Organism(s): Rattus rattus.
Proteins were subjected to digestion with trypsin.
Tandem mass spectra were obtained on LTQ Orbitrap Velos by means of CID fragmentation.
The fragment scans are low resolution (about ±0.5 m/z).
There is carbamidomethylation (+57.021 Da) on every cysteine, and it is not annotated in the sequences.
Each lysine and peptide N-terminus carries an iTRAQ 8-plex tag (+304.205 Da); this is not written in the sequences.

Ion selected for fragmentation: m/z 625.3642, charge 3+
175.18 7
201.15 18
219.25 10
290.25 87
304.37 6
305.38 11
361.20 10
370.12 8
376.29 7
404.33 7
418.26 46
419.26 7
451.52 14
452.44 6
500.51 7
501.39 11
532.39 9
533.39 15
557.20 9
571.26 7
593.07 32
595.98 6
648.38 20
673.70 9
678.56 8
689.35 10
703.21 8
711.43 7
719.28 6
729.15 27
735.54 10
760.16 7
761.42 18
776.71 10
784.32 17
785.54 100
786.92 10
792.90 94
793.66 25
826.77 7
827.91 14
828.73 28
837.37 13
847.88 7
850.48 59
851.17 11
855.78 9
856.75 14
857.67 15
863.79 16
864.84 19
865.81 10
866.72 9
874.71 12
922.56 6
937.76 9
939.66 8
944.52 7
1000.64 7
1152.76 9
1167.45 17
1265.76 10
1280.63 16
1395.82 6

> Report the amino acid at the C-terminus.
Arginine (R).

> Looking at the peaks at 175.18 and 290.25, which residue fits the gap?
Gap 115.07: aspartate (D), residue mass 115.03.

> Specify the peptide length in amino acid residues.
It contains 10 residues.

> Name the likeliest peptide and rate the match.
1) ITELLYKDDR, confident, 99%

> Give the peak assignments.
792.90	b8^2+
290.25	y2
850.48	b9^2+
418.26	b1
729.15	y9^2+
648.38	b3
761.42	b4
837.37	y4
874.71	b5
735.54	b7^2+
557.20	y6^2+
678.56	y8^2+
1000.64	y5
175.18	y1